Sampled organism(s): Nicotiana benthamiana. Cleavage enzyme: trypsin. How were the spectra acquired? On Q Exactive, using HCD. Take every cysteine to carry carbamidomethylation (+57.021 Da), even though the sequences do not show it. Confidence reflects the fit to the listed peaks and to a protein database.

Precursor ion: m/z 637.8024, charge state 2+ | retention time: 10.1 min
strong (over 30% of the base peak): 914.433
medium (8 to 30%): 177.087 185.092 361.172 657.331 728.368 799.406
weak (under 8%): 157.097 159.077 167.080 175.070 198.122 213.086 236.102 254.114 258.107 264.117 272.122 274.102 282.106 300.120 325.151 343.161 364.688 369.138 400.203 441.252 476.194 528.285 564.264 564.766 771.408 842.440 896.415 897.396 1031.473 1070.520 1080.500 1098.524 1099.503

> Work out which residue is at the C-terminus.
Alanine [A].

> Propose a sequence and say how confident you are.
RAAAASEAADPSSA - 99%

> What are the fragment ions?
177.087 [y2], 264.117 [y3], 361.172 [y4], 476.194 [y5], 528.285 [b6], 657.331 [b7], 728.368 [b8], 364.688 [b8²⁺], 799.406 [b9], 400.203 [b9²⁺], 914.433 [b10], 1098.524 [b12], 159.077 [y2-H2O], 343.161 [y4-H2O], 896.415 [b10-H2O], 1080.500 [b12-H2O], 771.408 [a9], 1070.520 [a12], 157.097 [internal PS-CO], 167.080 [internal PS-H2O], 175.070 [internal SS], 185.092 [internal PS], 213.086 [internal DP], 254.114 [internal EAA-H2O], 258.107 [internal AAD], 272.122 [internal EAA], 282.106 [internal DPS-H2O], 300.120 [internal DPS]